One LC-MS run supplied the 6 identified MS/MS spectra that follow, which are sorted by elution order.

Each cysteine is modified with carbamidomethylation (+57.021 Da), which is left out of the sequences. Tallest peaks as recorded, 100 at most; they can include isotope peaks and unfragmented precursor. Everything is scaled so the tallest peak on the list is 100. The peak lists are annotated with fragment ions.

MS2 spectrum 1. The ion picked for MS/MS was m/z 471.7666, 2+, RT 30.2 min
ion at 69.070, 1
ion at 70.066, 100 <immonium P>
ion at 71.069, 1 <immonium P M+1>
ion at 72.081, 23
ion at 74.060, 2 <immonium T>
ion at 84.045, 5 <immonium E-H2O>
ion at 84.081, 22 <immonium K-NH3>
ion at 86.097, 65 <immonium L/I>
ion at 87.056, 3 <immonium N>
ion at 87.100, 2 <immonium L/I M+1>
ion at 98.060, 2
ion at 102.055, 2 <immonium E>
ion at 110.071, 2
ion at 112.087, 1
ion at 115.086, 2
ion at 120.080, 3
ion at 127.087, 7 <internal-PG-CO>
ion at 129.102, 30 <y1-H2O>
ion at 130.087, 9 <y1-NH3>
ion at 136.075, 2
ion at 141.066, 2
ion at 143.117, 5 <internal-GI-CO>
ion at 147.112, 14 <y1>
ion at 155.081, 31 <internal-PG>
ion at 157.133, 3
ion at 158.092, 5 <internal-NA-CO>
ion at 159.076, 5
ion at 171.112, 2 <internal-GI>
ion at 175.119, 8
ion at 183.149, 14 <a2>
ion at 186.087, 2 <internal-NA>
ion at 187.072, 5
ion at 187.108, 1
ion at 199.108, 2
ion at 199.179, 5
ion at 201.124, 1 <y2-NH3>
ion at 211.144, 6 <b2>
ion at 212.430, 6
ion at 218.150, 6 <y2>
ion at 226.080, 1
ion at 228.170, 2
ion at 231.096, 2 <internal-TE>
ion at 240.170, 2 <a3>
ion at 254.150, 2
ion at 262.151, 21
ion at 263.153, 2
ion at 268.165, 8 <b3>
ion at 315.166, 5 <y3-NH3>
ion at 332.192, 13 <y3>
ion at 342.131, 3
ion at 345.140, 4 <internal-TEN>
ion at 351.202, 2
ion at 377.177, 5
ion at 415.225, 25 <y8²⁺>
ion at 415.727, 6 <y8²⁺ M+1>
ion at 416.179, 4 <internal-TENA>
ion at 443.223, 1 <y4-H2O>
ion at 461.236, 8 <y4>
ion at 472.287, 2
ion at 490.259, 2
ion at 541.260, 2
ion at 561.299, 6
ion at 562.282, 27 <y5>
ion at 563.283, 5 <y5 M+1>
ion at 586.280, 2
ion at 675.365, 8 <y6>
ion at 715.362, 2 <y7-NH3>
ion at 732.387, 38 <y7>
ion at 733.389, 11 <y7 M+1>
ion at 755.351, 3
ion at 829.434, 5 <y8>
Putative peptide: LPGITENAK
Conf.: near certain
Calculated monoisotopic mass: 941.5182 Da | Intensity explained: 80% | Precursor neutral mass: 941.519 Da

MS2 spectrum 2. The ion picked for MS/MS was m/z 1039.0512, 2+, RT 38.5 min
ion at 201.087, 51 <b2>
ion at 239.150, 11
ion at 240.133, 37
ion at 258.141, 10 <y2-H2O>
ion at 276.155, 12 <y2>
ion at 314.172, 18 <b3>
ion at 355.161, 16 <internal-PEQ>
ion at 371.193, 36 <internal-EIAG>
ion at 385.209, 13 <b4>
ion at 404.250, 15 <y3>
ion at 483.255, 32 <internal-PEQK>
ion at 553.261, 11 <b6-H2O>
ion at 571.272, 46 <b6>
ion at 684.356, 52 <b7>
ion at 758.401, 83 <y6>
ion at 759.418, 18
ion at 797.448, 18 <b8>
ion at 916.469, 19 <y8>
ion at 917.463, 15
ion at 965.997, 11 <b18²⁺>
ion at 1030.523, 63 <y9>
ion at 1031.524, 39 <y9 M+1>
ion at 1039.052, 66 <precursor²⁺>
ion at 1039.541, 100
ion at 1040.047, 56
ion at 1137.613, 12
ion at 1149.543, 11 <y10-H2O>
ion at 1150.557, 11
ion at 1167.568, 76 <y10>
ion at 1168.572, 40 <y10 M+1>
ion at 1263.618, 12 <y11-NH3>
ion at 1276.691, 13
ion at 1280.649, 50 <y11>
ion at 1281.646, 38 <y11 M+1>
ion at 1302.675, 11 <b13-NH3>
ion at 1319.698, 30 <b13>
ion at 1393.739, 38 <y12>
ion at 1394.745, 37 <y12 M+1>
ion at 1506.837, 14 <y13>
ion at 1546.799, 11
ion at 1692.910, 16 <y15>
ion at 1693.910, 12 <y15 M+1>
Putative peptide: AEIAGELILHNGTPEQKEK
Conf.: near certain
Calculated monoisotopic mass: 2076.0851 Da | Intensity explained: 78% | Precursor neutral mass: 2076.088 Da

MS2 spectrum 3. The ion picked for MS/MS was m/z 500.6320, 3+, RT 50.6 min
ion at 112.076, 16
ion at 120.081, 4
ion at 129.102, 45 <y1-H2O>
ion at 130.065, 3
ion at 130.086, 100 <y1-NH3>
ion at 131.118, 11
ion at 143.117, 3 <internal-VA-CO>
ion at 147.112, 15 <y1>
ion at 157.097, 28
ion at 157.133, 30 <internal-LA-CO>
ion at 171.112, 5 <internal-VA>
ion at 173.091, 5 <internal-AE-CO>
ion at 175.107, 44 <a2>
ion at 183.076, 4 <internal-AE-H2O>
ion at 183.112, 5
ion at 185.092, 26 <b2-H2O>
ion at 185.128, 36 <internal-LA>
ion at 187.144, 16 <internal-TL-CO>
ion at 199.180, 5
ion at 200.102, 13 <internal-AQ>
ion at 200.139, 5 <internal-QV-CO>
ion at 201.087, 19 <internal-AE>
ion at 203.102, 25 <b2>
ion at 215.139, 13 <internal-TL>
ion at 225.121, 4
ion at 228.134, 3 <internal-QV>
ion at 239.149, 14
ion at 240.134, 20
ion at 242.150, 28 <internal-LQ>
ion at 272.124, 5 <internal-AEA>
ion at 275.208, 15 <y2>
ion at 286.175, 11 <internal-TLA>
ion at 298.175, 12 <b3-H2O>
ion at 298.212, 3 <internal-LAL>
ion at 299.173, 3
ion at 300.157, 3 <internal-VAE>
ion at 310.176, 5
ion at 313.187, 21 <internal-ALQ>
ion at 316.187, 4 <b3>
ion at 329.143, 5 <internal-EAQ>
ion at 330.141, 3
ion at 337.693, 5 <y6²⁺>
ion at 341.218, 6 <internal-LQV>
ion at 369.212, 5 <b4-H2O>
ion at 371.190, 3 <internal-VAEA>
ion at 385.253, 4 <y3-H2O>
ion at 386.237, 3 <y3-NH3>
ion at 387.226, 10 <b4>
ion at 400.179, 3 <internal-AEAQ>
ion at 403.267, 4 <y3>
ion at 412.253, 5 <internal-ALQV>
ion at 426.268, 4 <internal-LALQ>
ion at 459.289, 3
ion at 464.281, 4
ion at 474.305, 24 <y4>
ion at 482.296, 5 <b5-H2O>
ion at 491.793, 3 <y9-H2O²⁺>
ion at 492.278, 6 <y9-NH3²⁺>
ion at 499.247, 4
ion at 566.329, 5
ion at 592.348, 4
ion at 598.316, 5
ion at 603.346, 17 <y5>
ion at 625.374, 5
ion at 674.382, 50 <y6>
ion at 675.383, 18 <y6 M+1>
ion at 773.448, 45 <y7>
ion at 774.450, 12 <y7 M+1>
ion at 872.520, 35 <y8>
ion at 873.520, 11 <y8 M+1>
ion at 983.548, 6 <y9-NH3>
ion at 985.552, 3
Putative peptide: TTLALQVVAEAQKK
Conf.: near certain
Calculated monoisotopic mass: 1498.8719 Da | Intensity explained: 84% | Precursor neutral mass: 1498.874 Da

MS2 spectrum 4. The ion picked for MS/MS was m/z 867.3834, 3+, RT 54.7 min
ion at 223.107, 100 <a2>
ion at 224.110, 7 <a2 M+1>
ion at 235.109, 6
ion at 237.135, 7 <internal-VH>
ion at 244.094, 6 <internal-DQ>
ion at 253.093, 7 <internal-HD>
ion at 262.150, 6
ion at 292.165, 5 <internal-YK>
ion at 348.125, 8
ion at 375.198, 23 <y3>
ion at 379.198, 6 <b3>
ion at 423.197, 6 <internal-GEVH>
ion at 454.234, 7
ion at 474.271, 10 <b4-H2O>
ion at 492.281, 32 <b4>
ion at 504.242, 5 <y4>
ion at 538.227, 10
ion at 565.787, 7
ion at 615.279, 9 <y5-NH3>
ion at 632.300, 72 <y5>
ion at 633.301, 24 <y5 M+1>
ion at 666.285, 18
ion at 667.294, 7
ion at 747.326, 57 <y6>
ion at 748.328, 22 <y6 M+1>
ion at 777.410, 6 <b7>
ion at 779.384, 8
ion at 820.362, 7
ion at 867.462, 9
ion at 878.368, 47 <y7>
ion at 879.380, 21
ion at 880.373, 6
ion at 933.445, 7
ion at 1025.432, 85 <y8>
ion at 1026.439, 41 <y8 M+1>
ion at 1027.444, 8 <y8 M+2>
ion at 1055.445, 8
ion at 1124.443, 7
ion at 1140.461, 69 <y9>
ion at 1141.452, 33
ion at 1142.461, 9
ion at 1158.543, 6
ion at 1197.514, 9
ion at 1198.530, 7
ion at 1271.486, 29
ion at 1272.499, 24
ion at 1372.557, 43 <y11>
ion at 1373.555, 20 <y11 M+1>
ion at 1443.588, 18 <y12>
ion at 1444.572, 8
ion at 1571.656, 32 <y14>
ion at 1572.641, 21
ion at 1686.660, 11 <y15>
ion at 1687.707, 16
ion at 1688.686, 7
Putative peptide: SYKIGEVHDGAATMDFMDQEAER
Conf.: near certain
Calculated monoisotopic mass: 2599.1319 Da | Intensity explained: 72% | Precursor neutral mass: 2599.128 Da

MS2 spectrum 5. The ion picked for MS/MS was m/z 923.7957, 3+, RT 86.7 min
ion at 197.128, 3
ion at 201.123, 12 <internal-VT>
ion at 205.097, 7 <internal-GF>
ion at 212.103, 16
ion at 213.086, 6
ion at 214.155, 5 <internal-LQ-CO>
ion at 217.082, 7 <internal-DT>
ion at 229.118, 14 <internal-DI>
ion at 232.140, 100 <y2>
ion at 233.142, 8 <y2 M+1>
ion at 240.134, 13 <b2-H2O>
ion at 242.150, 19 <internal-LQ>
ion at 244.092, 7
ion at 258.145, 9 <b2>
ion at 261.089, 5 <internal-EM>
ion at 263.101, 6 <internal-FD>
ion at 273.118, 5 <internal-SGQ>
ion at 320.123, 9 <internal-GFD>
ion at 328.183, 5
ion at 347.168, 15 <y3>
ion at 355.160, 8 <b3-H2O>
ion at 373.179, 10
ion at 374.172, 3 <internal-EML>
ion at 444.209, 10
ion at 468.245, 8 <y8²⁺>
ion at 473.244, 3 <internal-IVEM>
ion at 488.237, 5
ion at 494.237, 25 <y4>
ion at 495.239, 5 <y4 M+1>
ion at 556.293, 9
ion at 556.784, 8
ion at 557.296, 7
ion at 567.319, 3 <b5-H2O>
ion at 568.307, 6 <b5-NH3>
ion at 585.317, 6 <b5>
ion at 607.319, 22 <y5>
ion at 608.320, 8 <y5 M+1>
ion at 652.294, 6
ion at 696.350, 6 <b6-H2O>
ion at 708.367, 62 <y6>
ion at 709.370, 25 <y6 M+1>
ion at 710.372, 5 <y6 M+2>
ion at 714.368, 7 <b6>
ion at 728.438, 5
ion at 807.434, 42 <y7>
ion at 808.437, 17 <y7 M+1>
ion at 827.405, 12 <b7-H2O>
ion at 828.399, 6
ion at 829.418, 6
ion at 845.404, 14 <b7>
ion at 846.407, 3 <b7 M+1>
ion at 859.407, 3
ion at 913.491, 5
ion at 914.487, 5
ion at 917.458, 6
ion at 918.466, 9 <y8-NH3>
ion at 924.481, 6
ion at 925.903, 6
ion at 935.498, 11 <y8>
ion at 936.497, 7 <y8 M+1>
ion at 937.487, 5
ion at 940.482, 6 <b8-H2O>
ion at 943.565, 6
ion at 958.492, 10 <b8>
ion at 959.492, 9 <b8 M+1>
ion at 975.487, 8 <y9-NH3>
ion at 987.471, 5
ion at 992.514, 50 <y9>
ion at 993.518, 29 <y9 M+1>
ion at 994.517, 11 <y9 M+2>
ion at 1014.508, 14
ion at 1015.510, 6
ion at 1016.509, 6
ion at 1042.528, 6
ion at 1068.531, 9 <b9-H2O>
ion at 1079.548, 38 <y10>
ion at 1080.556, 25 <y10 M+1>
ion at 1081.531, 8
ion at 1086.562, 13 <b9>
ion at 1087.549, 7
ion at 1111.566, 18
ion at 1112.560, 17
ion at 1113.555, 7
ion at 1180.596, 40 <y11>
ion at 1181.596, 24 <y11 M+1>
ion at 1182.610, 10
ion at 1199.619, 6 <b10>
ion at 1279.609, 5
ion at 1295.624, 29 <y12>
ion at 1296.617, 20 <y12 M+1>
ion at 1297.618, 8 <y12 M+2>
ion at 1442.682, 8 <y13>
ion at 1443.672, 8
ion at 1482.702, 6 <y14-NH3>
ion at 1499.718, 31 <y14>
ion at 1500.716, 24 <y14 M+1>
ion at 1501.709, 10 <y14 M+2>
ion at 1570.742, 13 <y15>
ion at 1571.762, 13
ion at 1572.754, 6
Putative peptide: EKDIVEMLQLAGFDTSGQVTLFDGR
Conf.: near certain
Calculated monoisotopic mass: 2768.3691 Da | Intensity explained: 77% | Precursor neutral mass: 2768.365 Da

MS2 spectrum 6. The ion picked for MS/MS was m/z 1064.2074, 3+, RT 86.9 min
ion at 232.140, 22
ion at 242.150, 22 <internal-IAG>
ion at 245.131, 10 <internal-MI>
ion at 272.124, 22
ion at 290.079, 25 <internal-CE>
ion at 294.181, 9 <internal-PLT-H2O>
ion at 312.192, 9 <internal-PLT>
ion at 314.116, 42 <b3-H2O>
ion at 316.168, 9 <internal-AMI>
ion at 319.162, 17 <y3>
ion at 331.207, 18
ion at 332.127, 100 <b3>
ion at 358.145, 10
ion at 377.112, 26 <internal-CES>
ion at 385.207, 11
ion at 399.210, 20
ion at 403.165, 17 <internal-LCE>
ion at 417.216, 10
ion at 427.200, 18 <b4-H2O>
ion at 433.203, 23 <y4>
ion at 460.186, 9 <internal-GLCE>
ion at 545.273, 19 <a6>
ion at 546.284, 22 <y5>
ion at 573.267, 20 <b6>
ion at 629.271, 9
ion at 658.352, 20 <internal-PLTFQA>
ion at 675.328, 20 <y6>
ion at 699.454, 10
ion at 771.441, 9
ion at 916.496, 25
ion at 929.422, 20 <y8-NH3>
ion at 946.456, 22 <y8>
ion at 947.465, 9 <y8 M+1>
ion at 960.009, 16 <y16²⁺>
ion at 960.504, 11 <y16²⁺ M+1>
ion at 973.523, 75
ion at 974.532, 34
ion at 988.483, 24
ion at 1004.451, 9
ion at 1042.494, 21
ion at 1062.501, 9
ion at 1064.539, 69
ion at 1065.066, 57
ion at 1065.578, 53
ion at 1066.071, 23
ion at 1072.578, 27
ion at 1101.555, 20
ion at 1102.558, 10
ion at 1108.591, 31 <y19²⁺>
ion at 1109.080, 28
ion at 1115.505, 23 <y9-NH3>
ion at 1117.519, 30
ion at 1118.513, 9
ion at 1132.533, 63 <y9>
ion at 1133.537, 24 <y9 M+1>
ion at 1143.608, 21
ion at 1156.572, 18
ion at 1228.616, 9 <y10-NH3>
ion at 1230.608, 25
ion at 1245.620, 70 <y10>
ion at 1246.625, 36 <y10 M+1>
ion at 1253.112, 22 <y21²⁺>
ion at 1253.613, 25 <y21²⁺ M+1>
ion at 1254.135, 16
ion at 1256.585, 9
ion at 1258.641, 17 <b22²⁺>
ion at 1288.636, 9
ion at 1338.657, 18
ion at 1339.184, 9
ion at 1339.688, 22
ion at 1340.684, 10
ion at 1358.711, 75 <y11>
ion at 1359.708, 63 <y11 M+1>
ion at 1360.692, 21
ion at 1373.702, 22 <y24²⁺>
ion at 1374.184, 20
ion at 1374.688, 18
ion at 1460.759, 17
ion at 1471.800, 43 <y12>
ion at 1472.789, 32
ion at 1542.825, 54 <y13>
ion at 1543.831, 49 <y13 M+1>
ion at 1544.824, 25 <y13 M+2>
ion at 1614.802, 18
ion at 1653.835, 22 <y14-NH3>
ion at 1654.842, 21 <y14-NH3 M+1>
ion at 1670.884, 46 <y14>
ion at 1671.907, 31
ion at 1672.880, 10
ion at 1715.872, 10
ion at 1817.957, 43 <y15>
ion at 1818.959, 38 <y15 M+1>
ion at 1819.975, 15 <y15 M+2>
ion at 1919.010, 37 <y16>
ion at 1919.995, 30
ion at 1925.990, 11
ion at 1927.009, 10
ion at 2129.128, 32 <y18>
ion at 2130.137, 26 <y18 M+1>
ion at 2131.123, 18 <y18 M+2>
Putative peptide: EAMIAGLCESPLTFQAIIIWRDELNDGK
Conf.: near certain
Calculated monoisotopic mass: 3189.5839 Da | Intensity explained: 58% | Precursor neutral mass: 3189.600 Da

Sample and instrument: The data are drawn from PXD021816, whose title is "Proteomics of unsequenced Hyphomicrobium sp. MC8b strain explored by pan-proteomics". Sampled organism(s): Hyphomicrobium sp. MC8b. Cell pellets lysed in LDS buffer with bead beating; short SDS-PAGE, single gel band in-gel trypsin digestion; nanoLC C18 90-min gradient on Q Exactive HF, Top20 data-dependent HCD, label-free quantification. Sample conditions: strain: MC8b; material: cells; medium: mineral minimal medium; time: exponential phase; genome: PRJEB40967. enzyme=trypsin. Data acquired on Q Exactive HF.